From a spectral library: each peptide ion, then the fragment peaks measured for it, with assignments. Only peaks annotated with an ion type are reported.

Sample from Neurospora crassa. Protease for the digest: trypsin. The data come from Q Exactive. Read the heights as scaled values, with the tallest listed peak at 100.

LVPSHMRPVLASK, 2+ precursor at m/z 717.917
	110.0720 = 29 "imm(H)"
	129.1030 = 47 "y1-H2O"
	130.0870 = 27 "y1-NH3"
	147.1130 = 42 "y1"
	185.1650 = 91 "a2"
	213.1600 = 19 "b2"
	216.1350 = 16 "y2-H2O"
	234.1450 = 50 "y2"
	305.1820 = 28 "y3"
	418.2670 = 10 "y4"
	459.7520 = 20 "b8++"
	519.8010 = 25 "y9++"
	563.3150 = 18 "y10++"
	602.8390 = 12 "y11-H2O++"
	603.3330 = 11 "y11-NH3++"
	609.2960 = 11 "internal PSHMR"
	611.8410 = 100 "y11++"
	614.3870 = 10 "y6"
	770.4890 = 10 "y7"
	890.5010 = 12 "a8"
	901.5270 = 22 "y8"
	918.5050 = 19 "b8"
	1038.5880 = 15 "y9"
	1125.6300 = 16 "y10"
	1222.6760 = 66 "y11"
Reliability: 0.99